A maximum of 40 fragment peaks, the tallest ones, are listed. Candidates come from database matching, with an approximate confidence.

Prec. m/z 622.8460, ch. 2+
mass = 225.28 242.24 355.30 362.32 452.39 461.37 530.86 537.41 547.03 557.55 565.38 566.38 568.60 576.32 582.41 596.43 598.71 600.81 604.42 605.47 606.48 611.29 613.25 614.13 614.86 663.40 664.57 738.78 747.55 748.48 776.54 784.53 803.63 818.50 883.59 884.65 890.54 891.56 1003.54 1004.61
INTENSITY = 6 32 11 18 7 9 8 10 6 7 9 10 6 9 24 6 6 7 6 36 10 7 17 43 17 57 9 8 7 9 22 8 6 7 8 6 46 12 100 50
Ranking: {"LQLNLSDVTNK": 0.99}
Modified residues: none; Molecular formula: C53H93N15O19; Share of listed intensity explained: 73%; Neutral mass: 1243.677 Da
Identified fragments:
* 225.28 = b2-17
* 242.24 = b2
* 355.30 = b3
* 362.32 = y3
* 452.39 = b4-17
* 461.37 = y4
* 557.55 = y10-18^2
* 565.38 = b5-17
* 566.38 = y10^2
* 576.32 = y5
* 582.41 = b5
* 614.13 = p-18^2
* 663.40 = y6
* 664.57 = y6 13C
* 776.54 = y7
* 784.53 = b7
* 883.59 = b8
* 890.54 = y8
* 891.56 = y8 13C
* 1003.54 = y9
* 1004.61 = y9 13C

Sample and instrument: Species listed for the study: Bathymodiolus thermophilus and Bathymodiolus azoricus. Conditions of this sample: material: gill tissue. Proteins were proteolysed with trypsin. Low-resolution MS/MS; allow 0.5 m/z on fragment masses.